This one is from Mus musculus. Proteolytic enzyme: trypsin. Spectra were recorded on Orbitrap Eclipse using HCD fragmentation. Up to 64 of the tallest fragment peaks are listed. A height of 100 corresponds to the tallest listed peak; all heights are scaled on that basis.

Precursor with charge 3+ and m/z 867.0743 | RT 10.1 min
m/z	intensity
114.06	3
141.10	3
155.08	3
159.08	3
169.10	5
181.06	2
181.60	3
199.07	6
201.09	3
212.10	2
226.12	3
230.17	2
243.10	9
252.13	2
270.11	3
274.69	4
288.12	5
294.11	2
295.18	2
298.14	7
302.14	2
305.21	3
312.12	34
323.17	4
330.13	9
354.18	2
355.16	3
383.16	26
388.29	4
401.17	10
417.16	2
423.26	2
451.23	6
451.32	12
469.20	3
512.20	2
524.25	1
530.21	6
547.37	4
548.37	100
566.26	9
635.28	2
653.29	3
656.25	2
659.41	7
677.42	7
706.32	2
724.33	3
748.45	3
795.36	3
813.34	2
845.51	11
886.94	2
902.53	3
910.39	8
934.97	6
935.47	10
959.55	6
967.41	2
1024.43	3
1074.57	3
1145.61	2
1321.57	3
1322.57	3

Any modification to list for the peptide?
Modified: yes (acetylation on the N-terminus and a TMTpro tag on K25).

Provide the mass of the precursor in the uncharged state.
Neutral mass = 3 × (m/z − 1.00728) = 2598.201 Da.

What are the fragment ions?
114.06 b1+
141.10 internal-PA-CO
155.08 internal-GP
159.08 internal-SA
169.10 internal-PA
201.09 internal-AE
212.10 internal-GGP
226.12 internal-PGA
243.10 b2+
252.13 internal-GPP
270.11 internal-ESA-H2O
274.69 y2++
288.12 internal-ESA
298.14 internal-PAE
302.14 a3+
305.21 tag ion
312.12 b3-H2O+
323.17 internal-PPGA
330.13 b3+
354.18 internal-PGAQ
355.16 internal-GPAE
383.16 b4-H2O+
401.17 b4+
417.16 internal-ESAE
423.26 y5++
451.23 internal-PPGAQ
451.32 y1+
469.20 internal-PGAQD
512.20 b5-H2O+
530.21 b5+
548.37 y2+
566.26 internal-PPGAQD
656.25 b7-H2O+
659.41 y3-H2O+
677.42 y3+
748.45 y4+
845.51 y5+
902.53 y6+
934.97 y17++
935.47 y17++ iso1
959.55 y7+
1074.57 y8+
1145.61 y9+

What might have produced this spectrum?
* [Acetyl]-AESAESGGPPGAQDSAADGGPAEPK[TMTpro]: 99%

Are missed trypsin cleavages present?
It has none.

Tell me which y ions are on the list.
y1, y2, y3, y4, y5, y6, y7, y8, y9 and y17.

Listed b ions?
b1, b2, b3, b4 and b5.

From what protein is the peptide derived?
Ubiquilin-1 (Ubqln1, Q8R317), residues 2 to 26.